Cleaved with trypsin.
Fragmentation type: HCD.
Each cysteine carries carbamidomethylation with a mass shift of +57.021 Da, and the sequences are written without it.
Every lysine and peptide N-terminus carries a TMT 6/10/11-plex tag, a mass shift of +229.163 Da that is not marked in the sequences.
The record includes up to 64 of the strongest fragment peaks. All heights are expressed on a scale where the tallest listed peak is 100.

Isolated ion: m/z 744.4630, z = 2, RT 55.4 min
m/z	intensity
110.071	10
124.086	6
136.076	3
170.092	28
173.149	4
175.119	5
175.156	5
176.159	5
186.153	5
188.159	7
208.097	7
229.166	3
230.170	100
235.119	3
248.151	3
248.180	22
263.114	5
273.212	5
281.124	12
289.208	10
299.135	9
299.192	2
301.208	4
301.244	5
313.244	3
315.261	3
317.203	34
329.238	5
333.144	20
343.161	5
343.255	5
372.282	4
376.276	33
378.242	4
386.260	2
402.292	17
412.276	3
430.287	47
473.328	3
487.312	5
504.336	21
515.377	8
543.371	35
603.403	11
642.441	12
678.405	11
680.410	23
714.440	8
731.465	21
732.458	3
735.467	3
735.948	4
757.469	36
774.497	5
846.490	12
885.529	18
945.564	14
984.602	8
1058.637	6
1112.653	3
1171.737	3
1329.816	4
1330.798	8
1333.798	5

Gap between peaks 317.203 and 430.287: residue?
The gap comes to 113.084. The residue that fits is leucine or isoleucine (L/I), residue mass 113.084.

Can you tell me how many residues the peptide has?
Its length is 9 residues.

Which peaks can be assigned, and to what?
{"y1": 376.276, "y2": 504.336, "y3": 603.403, "y4": 731.465, "y5": 846.490, "y6": 945.564, "y7": 1058.637, "y8": 1171.737, "b1": 317.203, "b2": 430.287, "b3": 543.371, "b4": 642.441, "b5": 757.469, "b6": 885.529, "b7": 984.602, "b8": 1112.653, "y2-NH3": 487.312, "y4-NH3": 714.440, "b2-H2O": 412.276, "a1": 289.208, "a2": 402.292, "a3": 515.377, "parent-H2O^2": 735.467, "parent-NH3^2": 735.948, "int(VDQ)": 343.161, "intact tag": 230.170}

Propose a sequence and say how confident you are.
1. SLIVDQVQK (confidence 99%)